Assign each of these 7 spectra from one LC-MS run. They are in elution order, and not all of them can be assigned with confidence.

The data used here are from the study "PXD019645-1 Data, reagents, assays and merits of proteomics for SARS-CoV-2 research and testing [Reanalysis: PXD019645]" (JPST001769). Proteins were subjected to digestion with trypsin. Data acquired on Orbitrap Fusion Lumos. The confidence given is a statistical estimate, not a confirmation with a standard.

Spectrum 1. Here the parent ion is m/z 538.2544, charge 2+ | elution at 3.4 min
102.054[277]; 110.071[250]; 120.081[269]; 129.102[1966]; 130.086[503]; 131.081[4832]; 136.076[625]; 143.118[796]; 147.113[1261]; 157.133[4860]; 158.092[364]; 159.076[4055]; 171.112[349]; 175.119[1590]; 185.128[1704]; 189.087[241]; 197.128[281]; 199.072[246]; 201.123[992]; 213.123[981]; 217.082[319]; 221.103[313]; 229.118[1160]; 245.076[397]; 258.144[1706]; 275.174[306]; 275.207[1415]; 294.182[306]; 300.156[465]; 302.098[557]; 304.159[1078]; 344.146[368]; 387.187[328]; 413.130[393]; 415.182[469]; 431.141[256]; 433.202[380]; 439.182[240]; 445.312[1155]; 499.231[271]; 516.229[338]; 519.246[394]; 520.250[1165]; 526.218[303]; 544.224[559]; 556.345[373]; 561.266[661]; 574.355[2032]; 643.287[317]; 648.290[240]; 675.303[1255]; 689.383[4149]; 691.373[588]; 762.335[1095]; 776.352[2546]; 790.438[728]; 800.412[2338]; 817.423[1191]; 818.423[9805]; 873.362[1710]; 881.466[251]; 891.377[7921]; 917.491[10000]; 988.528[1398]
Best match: ALENETNER
Confidence: 90%
Close rivals: none
Fragment assignments: 891.377: y7, 157.133: a2, 873.362: y7-H2O, 185.128: b2, 175.119: y1, 762.335: y6, 304.159: y2, 519.246: y4, 158.092: y1-NH3, 102.054: E immonium, 648.290: y5

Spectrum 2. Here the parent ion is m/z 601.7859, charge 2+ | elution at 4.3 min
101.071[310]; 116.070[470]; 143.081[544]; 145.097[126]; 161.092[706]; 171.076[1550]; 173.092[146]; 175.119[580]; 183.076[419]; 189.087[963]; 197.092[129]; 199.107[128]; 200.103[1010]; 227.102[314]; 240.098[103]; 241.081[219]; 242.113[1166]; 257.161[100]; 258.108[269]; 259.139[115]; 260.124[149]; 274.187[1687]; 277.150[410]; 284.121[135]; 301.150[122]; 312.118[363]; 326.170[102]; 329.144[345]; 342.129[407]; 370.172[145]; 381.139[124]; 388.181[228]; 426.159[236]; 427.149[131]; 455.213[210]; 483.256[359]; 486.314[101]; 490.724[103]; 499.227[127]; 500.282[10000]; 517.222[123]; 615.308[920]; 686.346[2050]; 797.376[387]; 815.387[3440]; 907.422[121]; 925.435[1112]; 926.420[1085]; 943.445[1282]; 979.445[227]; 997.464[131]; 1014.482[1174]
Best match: none found

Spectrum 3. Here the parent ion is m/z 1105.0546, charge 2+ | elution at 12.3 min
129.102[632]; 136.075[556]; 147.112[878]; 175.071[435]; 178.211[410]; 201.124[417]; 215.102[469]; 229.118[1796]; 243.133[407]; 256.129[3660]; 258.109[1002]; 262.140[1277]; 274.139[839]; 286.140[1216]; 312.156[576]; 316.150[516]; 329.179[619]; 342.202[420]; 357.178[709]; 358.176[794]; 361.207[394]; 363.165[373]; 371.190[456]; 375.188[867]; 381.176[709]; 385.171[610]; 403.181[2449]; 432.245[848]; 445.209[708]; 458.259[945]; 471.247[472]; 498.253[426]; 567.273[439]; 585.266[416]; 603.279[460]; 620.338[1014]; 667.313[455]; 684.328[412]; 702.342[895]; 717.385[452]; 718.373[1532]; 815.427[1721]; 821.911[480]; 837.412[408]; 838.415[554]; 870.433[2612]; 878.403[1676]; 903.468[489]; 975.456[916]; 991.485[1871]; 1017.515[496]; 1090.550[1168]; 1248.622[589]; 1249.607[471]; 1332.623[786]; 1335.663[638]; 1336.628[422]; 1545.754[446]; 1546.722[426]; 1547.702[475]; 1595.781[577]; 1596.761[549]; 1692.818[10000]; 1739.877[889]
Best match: no confident match

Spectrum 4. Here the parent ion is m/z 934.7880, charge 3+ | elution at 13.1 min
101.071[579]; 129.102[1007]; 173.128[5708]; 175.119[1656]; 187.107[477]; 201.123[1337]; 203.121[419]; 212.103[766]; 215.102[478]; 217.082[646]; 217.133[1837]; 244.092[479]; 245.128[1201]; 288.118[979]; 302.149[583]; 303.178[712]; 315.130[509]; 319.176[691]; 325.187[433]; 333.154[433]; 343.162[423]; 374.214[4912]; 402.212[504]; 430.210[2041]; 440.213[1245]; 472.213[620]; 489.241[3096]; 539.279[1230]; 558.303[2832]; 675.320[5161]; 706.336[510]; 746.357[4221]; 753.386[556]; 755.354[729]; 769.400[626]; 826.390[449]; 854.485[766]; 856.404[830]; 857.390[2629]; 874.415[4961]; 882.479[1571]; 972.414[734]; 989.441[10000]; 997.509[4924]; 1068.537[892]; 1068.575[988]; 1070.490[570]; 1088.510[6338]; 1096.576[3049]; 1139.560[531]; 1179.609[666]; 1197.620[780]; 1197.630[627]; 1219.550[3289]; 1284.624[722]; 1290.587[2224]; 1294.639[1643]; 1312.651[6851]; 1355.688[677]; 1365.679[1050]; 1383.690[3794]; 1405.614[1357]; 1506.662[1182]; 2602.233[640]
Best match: no confident match

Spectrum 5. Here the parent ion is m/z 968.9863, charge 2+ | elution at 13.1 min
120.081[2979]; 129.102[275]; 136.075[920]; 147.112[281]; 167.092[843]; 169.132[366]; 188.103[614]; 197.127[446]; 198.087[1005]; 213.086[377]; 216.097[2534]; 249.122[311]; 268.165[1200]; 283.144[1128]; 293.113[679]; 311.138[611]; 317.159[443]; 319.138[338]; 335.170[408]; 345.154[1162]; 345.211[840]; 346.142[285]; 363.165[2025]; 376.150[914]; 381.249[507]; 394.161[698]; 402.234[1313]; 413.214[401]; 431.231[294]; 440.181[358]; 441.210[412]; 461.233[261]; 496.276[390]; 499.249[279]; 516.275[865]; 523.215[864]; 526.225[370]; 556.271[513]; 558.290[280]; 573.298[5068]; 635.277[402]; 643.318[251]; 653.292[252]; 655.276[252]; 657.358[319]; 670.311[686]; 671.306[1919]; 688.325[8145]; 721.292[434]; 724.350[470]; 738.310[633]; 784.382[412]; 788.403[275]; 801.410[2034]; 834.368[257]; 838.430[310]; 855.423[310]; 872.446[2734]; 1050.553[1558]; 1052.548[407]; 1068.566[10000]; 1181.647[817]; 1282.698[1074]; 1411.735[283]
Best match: unassigned

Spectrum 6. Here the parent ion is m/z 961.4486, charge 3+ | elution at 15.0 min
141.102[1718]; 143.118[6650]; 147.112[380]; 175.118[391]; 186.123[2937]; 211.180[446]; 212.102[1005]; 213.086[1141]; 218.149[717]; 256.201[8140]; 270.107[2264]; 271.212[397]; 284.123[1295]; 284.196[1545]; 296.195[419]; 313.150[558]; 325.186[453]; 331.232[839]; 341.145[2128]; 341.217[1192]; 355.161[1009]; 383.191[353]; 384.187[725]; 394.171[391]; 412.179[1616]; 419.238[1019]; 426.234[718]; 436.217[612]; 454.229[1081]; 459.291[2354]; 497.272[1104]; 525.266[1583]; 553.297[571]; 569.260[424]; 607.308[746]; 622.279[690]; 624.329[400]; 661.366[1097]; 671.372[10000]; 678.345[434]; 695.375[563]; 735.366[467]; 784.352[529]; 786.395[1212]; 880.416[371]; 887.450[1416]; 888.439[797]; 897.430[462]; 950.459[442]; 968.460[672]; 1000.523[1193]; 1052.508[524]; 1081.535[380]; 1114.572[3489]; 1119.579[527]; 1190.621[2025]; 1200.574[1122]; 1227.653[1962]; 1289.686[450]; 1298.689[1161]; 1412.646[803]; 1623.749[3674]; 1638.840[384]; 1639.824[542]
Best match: not identified

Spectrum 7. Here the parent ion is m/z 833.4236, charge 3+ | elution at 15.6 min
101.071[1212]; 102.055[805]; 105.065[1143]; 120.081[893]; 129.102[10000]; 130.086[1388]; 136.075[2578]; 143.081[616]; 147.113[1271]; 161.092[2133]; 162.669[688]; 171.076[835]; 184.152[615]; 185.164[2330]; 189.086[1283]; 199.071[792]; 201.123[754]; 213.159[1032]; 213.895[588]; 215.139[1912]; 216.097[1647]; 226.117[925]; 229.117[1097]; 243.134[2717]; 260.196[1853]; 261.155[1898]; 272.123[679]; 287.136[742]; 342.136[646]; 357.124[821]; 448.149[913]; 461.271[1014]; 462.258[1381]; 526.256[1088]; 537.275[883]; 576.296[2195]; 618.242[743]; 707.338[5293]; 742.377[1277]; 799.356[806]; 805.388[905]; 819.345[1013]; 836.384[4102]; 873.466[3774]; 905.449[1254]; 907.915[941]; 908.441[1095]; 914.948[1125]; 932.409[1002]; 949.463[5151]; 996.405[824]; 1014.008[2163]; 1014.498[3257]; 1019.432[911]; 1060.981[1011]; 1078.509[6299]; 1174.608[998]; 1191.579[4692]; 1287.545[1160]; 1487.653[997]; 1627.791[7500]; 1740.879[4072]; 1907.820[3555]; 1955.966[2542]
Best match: unknown